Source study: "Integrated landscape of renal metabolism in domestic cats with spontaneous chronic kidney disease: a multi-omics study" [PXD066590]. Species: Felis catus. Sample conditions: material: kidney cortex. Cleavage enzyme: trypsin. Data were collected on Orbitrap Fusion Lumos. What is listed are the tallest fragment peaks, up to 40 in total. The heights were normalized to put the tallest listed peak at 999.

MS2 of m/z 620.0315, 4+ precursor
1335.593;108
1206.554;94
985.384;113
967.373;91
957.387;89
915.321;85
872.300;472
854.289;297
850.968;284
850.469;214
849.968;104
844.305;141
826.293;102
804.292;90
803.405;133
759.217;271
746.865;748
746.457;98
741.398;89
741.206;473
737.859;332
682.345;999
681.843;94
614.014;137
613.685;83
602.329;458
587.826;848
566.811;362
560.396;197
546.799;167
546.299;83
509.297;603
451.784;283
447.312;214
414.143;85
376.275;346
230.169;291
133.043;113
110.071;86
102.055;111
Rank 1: EC(cam)C(cam)HGDLLEC(cam)ADDRADLAK(tmt)
Posterior probability: 99%
Not ruled out: none close
Modified residues: carbamidomethylation on C2, carbamidomethylation on C3, carbamidomethylation on C10 and a TMT 6/10/11-plex tag on K19
Monoisotopic mass: 2476.0984 Da
Precursor error: -0.6 ppm
Matched intensity: 73%
Cleavages seen: 12 of 18
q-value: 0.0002
Neutral mass: 2476.097 Da
Residues whose order the peaks leave open: E1-D6, A15-D16
Interpreted peaks: a1 (102.055), imm H (110.071), imm C(cam) (133.043), cleaved tag (230.169), y1 (376.275), y2 (447.312), y6++ (451.784), y7++ (509.297), y3 (560.396), y8++ (566.811), y9++ (602.329), y10++ (682.345), y11-H2O++ (737.859), b6-H2O (741.206), y5 (746.457), y11++ (746.865), b6 (759.217), y12++ (803.405), a7 (844.305), b7-H2O (854.289), b7 (872.300), a8 (957.387), b8-H2O (967.373), b8 (985.384)